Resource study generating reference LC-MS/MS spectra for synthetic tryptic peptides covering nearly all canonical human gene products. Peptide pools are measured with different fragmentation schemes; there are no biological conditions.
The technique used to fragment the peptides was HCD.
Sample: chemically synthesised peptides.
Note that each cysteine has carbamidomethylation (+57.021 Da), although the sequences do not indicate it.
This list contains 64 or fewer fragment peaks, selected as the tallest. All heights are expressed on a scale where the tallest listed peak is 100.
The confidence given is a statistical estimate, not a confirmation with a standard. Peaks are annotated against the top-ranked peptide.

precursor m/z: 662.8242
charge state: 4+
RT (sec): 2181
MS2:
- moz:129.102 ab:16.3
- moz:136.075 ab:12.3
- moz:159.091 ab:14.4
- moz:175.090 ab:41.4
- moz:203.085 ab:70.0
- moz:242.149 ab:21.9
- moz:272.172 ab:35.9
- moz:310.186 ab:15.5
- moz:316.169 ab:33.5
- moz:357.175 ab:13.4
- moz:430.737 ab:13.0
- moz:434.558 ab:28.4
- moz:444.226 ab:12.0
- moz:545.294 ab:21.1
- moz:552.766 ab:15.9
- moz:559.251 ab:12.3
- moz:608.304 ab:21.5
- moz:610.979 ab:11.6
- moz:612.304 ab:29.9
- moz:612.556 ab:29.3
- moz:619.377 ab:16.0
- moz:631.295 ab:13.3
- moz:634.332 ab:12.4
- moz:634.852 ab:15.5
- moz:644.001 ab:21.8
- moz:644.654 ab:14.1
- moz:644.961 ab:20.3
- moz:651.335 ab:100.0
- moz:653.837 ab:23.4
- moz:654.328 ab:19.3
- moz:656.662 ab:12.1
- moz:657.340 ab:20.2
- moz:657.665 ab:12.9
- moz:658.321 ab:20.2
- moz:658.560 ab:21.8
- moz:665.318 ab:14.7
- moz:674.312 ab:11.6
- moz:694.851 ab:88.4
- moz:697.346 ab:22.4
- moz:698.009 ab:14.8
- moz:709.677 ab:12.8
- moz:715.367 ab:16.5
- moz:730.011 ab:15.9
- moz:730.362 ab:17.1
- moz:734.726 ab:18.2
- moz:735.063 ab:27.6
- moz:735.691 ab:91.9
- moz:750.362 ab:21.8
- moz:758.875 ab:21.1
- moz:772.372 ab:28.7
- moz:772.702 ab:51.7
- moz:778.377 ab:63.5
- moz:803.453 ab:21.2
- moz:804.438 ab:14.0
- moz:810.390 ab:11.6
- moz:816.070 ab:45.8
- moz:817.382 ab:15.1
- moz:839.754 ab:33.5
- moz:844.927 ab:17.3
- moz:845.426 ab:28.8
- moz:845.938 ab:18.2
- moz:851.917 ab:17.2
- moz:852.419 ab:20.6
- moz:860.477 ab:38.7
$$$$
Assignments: 159.09 imm W, 175.09 a2, 203.09 b2, 242.15 int(LQ), 272.17 y2, 310.19 y5^2+, 316.17 b3, 357.18 int(LQD), 430.74 y8^2+, 434.56 y12^3+, 444.23 b4, 545.29 y10^2+, 559.25 b5, 610.98 y16^3+, 612.30 y21^4+, 612.56 y21^4+ isotope, 619.38 y5, 651.34 y12^2+, 658.32 b6, 658.56 p-NH3^4+, 665.32 b11-H2O^2+, 674.31 b11^2+, 694.85 y13^2+, 697.35 y18^3+, 735.69 y19^3+, 750.36 y14-NH3^2+, 758.88 y14^2+, 778.38 y20^3+, 803.45 y7, 816.07 y21^3+, 839.75 y22^3+, 851.92 y15^2+, 852.42 y15^2+ isotope, 860.48 y8
What it could be:
1. MALQDVCKWQSPDTQGPSPHLPR (prob. 0.99)
PTMs: only the fixed ones | Molecular formula: C114H178N34O35S2 | Theoretical neutral mass: 2647.2635 Da | Precursor mass error: +1.6 ppm | Matched intensity: 66% | Bonds covered: 16 of 22 | Observed mass: 2647.268 Da